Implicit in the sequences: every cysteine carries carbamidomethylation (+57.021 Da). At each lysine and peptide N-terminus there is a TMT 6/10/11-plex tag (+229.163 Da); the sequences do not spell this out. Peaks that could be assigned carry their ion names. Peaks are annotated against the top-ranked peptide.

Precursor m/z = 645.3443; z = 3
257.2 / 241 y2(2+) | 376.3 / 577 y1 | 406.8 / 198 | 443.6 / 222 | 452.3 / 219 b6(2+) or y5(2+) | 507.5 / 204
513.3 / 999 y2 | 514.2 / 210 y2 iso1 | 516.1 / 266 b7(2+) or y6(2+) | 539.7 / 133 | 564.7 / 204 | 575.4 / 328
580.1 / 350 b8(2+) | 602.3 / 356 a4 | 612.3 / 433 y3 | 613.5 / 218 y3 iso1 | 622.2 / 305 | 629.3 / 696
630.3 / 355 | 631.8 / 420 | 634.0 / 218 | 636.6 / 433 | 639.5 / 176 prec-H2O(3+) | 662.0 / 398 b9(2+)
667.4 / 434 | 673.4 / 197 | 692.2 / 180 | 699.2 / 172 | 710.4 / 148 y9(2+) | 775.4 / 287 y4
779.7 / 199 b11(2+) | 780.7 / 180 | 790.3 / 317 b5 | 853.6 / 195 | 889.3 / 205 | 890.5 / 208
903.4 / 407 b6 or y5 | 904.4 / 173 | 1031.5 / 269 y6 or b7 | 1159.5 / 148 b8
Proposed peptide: GLDDCLQQYVHK
Certainty: 99%
Next best: none found
Modified residues: only the fixed ones
Calculated mass: 1933.0133 Da
Precursor error: -1.2 ppm
Bonds covered: 6 of 11

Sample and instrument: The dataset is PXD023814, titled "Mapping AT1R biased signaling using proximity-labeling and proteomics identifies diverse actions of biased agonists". The analysed material came from Homo sapiens. Sample conditions: material: cells (streptavidin-enriched proximity-labeled proteins); genotype: doxycycline-inducible AT1R-APEX overexpression; extract: biotin-streptavidin enrichment; method: TMT multiplexed labeling, Orbitrap. Enzymatic digestion was performed using trypsin. Fragmentation by CID. Fragment tolerance: 0.5 m/z.